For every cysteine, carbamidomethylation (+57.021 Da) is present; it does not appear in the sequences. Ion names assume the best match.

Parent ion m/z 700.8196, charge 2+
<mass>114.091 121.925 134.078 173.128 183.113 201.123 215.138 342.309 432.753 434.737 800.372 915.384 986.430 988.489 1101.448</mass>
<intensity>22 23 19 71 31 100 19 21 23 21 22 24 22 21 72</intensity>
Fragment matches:
173.128 → a2
183.113 → b2-H2O
201.123 → b2
915.384 → y7
986.430 → y8
1101.448 → y9
Interpretation: VTVDAN(deam)YNFNDK (confidence 65%); alternatively VTVDANYN(deam)FNDK (confidence 15%); alternatively VTVDANYNFN(deam)DK (confidence 10%)
Neutral mass: 1399.625 Da

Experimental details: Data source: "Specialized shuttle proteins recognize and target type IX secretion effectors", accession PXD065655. Source organism: Flavobacterium johnsoniae. Sample conditions: strain: CJ1827 (streptomycin-resistant derivative of ATCC 17061); material: cell lysate; medium: Casitone Yeast Extract (CYE); extract: anti-GFP co-immunoprecipitation after DSSO cross-linking. The enzyme used for digestion was trypsin. Note that the instrument was Q Exactive Plus. Fragment m/z values are singly charged equivalents where a charge could be assigned, and as recorded otherwise.